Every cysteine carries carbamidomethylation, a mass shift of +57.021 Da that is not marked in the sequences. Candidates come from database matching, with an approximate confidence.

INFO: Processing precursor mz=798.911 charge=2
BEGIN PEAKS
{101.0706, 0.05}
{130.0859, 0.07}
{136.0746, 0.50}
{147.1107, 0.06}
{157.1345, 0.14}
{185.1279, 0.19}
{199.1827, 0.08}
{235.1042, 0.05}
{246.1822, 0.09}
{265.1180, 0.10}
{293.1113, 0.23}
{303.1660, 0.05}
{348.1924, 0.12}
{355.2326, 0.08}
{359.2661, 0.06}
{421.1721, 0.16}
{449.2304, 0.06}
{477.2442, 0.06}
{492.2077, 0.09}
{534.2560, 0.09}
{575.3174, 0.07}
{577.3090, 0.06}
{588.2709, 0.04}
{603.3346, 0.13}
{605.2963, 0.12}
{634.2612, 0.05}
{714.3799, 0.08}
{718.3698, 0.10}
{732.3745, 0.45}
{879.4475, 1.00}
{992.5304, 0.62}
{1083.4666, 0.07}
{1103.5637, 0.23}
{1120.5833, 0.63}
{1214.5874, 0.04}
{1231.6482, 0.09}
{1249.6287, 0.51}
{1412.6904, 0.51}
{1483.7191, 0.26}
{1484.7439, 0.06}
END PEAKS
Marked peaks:
y_1	147.1107
y_2	246.1822
y_3	359.2661
y_5	603.3346
y_6	732.3745
y_7	879.4475
y_8	992.5304
y_9	1120.5833
y_10	1249.6287
y_11	1412.6904
y_12	1483.7191
b_2	185.1279
b_3	348.1924
b_5	605.2963
b_6	718.3698
y_1-NH3	130.0859
y_6-H2O	714.3799
y_9-NH3	1103.5637
b_5-NH3	588.2709
a_2	157.1345
internal YE-CO	265.1180
internal YE	293.1113
internal YEQ	421.1721
internal AYEQ	492.2077
internal YEQL	534.2560
Imm-Q	101.0706
Imm-Y	136.0746
Best match: IAYEQLFEEDLVK, 0.99
Modifications: none
Elemental formula: C74H113N15O24
Monoisotopic mass: 1595.8083 Da
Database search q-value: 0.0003
Measured neutral mass: 1595.807 Da
Order not fixed by the main ion series: E9-D10

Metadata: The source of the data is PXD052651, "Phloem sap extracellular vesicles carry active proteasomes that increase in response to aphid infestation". Sample organism: Cucumis melo var. momordica. Experimental condition: material: phloem sap extracellular vesicles. The enzyme used for digestion was trypsin. The instrument was TripleTOF 5600.